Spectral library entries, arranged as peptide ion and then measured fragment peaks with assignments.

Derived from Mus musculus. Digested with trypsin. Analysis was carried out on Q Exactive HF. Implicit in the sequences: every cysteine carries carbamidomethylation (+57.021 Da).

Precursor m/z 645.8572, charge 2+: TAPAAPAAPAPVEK
101.071 110
102.056 96 Imm-E
110.072 25
113.244 19
115.087 49
127.051 23
127.087 21
129.066 34
129.102 180 y1-H2O
130.086 43 y1-NH3
131.118 85
135.925 22
136.076 106
141.102 346
145.097 91 a2
147.113 40 y1
148.061 34
155.081 40 b2-H2O
158.092 26
169.097 999
169.134 137
173.127 26
175.119 300
183.113 41
186.124 29
187.108 35
187.145 257
197.129 126
201.124 39
209.094 25
210.025 48
212.139 24
213.088 51
215.139 329
216.100 24
216.472 89
226.119 30
240.135 780 internal-APA
242.149 19 a3
243.135 275
244.094 42
252.136 52 b3-H2O
258.145 57 y2-H2O
260.378 24
262.150 38
266.150 26 internal-PAP
272.167 28
273.119 117
276.156 105 y2
283.177 41
290.147 101
300.156 33
310.323 31
311.172 49 internal-APAA
323.171 186 b4-H2O
326.172 275 internal-PVE
337.187 41 internal-PAAP
340.199 27
341.181 54 b4
344.182 145
350.838 28
357.178 36
365.219 58 internal-PAPV
367.122 30
369.777 31
394.212 59 b5-H2O
402.158 30
408.226 46 internal-PAAPA
440.251 52 y9 2+
450.217 41
463.240 33
472.277 679 y4
485.204 231
494.263 57 internal-PAPVE
533.299 34
567.360 46
601.294 283
604.357 34
640.367 723 y6
711.405 228 y7
712.324 54
730.340 419
733.379 44
782.448 53 y8
843.422 218
879.495 710 y9
901.396 41
944.464 380
950.542 141 y10
1073.519 70
Confidence in the match: high, 99%